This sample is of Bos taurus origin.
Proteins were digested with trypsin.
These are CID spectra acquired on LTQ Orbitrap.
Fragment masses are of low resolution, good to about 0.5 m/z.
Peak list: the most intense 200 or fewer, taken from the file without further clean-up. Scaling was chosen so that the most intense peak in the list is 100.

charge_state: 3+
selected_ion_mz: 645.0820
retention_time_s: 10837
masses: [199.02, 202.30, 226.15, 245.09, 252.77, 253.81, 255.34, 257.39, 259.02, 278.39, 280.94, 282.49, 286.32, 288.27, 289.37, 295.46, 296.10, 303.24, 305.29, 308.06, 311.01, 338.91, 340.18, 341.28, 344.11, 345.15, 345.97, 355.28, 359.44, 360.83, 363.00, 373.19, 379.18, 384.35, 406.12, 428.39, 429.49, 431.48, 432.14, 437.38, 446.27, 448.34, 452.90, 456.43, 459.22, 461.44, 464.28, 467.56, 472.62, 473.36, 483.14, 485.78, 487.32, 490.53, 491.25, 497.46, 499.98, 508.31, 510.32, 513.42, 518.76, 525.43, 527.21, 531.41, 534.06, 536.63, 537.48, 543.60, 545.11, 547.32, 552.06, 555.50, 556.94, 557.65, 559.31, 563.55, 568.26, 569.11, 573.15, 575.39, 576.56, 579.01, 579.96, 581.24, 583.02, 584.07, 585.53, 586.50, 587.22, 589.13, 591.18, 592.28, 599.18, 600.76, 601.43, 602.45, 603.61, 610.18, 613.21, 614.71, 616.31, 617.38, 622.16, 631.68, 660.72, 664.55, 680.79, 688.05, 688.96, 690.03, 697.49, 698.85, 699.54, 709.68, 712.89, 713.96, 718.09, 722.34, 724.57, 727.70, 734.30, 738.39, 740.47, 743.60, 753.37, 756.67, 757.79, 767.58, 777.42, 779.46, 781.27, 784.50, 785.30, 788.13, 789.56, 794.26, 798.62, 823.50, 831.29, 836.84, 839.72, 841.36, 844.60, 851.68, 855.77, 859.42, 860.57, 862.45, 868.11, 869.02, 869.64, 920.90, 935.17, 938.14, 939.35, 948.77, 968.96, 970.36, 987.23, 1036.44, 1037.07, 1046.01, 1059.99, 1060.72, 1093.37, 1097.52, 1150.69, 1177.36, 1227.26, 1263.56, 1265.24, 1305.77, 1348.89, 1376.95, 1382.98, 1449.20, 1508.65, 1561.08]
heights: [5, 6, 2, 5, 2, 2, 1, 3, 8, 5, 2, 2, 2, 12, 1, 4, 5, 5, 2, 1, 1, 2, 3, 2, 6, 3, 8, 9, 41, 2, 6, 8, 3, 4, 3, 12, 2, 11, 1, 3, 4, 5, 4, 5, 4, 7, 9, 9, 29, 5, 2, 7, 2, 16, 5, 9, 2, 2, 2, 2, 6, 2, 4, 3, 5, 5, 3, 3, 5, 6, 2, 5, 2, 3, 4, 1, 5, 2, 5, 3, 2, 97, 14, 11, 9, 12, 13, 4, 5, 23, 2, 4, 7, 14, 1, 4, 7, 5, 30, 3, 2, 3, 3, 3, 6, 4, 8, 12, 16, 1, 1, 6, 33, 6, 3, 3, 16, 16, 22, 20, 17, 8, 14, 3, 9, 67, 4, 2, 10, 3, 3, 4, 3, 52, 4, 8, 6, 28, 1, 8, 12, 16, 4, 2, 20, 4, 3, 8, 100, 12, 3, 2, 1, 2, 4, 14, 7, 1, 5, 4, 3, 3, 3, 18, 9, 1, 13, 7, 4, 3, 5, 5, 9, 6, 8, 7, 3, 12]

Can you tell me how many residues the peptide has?
A total of 20 residues.

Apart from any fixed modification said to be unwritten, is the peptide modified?
Negative.

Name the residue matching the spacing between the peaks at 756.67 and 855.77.
That is a gap of 99.10, so it matches valine (V) (residue mass 99.07).

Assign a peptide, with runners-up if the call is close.
1. VVPILLAATSLVGGGLIALR (99%)

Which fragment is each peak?
- 278.39: b3-H2O
- 288.27: y2
- 359.44: y3
- 428.39: y9(2+)
- 472.62: y4
- 579.01: y12(2+)
- 585.53: y5
- 586.50: y5 M+1
- 699.54: y7
- 756.67: y8
- 757.79: y8 M+1
- 788.13: b17(2+)
- 823.50: b18(2+)
- 855.77: y9
- 868.11: y18(2+)
- 1348.89: b15

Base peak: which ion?
For m/z 868.11, the assignment is y18(2+): the last 18 residues (PILLAATSLVGGGLIALR), charge 2+.

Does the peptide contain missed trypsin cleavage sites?
It has none.